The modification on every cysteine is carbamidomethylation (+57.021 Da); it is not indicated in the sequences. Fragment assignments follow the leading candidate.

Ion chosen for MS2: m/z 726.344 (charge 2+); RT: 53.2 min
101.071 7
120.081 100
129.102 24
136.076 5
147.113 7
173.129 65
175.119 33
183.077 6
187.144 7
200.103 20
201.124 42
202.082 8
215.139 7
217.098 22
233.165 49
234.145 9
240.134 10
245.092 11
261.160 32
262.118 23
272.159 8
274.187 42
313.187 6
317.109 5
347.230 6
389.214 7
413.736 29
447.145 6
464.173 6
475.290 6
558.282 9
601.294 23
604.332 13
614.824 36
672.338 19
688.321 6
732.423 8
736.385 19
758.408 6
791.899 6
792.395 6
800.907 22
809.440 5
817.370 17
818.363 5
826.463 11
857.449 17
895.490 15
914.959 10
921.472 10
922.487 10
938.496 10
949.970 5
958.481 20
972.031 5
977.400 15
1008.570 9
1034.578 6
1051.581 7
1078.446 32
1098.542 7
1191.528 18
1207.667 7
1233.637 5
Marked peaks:
- 120.081: imm. F
- 175.119: y1+
- 233.165: a2+
- 261.160: b2+
- 274.187: y2+
- 389.214: y3+
- 475.290: b4+
- 601.294: y5+
- 817.370: y7+
- 977.400: y8+
- 1078.446: y9+
- 1191.528: y10+
Putative peptide: FIITCSEPDDVR (secure, 99%)
Modifications: only the fixed ones
Elemental formula: C62H98N16O22S
Cleavages seen: 8 of 11
Precursor neutral mass: 1450.673 Da
Order not fixed by the main ion series: F1-I2, S6-E7, P8-D9

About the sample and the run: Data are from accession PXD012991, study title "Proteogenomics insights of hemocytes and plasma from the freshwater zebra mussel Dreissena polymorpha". The origin of the sample is Dreissena polymorpha. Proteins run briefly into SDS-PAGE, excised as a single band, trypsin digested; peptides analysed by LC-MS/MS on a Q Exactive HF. The proteins were cleaved with trypsin.